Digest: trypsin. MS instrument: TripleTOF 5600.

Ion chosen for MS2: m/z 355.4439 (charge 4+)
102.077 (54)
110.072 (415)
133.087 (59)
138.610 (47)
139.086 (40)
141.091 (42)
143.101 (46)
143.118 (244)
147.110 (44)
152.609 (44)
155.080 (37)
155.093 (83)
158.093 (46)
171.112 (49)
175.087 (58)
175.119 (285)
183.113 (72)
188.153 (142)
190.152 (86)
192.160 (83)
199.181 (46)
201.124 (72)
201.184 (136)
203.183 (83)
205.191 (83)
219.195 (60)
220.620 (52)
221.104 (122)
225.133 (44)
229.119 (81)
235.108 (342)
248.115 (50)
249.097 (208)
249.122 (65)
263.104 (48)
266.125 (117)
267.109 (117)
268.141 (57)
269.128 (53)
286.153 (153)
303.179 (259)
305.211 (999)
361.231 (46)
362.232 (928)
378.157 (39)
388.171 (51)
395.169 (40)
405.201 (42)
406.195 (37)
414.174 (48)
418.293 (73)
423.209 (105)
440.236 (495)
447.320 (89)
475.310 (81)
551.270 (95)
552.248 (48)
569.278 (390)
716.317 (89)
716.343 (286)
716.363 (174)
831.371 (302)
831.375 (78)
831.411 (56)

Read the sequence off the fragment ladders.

Given a precursor m/z of 355.4439 and a charge of 4+, the neutral mass equals 1417.746 Da.

y series, reading in from the C-terminus, initial value water plus a proton (19.018):
y1 175.119: +156.101 = R
y2 303.179: +128.060 = Q
y3 440.236: +137.057 = H
y4 569.278: +129.042 = E
y5 716.343: +147.065 = F
y6 831.375: +115.032 = D
Difference between MH+ and the last y ion: 587.38 = a gap that this step does not resolve

We read the b series from the N-terminus, starting from a proton (1.007):
b1 362.232: +361.225 = G with the terminal +304.21
b2 475.310: +113.078 = L/I

Across the two ladders, b 475.310 to the complement of y 831.375: 113.08 = L/I

The sequence assigned to this spectrum is [iTRAQ8plex]-GLLDFEHQR, and its computed mass is 1417.762 Da. The masses do not tell L from I, so that choice is not read from the ladders.

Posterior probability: 0.99
Fragment matches: y1 = 175.119; y2 = 303.179; y3 = 440.236; y3^2 = 220.620; y4 = 569.278; y5 = 716.343; y6 = 831.375; b1 = 362.232; b2 = 475.310; y1-NH3 = 158.093; y2-NH3 = 286.153; y3-NH3 = 423.209; y4-H2O = 551.270; y4-NH3 = 552.248; a2 = 447.320; internal LD-CO = 201.124; internal LD = 229.119; internal DF-CO = 235.108; internal EH-H2O = 249.097; internal DF = 263.104; internal HQ = 266.125; internal EH = 267.109; internal EHQ = 395.169; internal FEH = 414.174; imm H = 110.072; tag ion = 305.211